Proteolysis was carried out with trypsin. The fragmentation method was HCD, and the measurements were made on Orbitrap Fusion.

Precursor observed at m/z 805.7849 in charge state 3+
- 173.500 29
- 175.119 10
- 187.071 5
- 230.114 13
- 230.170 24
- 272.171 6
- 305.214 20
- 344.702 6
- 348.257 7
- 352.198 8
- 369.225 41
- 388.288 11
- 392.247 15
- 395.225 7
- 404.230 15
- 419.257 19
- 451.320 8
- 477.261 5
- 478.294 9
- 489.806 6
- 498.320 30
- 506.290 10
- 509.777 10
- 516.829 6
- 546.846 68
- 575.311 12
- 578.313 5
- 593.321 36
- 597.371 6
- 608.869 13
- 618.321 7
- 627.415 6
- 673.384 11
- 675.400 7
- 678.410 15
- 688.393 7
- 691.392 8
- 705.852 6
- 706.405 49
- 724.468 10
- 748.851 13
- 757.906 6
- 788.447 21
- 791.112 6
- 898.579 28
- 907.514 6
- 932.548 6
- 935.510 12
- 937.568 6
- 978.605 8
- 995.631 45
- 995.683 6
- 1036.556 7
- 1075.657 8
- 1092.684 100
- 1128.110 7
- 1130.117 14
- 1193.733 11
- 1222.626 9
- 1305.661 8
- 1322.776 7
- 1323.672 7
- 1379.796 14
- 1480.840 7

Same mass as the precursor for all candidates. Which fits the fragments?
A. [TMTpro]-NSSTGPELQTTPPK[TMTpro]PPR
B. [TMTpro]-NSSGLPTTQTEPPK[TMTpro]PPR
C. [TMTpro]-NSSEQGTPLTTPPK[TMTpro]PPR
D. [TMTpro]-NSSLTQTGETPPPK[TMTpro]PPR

Answer: D
Number of matched b and y ions: 9 for A, 9 for B, 9 for C and 21 for D.

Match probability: 0.99
Matched peaks: {"y1": 175.119, "internal-GE": 187.071, "internal-TQ": 230.114, "y2": 272.171, "tag ion": 305.214, "y3-17": 352.198, "y3": 369.225, "b1": 419.257, "a2": 478.294, "y6-17^2+": 489.806, "y6^2+": 498.320, "b2": 506.290, "y7^2+": 546.846, "b3-18": 575.311, "b3": 593.321, "y8^2+": 597.371, "internal-PPK[TMTpro]": 627.415, "a4": 678.410, "b4-18": 688.393, "b4": 706.405, "internal-PPPK[TMTpro]": 724.468, "y5": 898.579, "a6": 907.514, "b6": 935.510, "y6-17": 978.605, "y6": 995.631, "b7": 1036.556, "y7-17": 1075.657, "y7": 1092.684, "y8": 1193.733, "b9": 1222.626, "b10-18": 1305.661, "y9": 1322.776, "b10": 1323.672, "y10": 1379.796, "y11": 1480.840}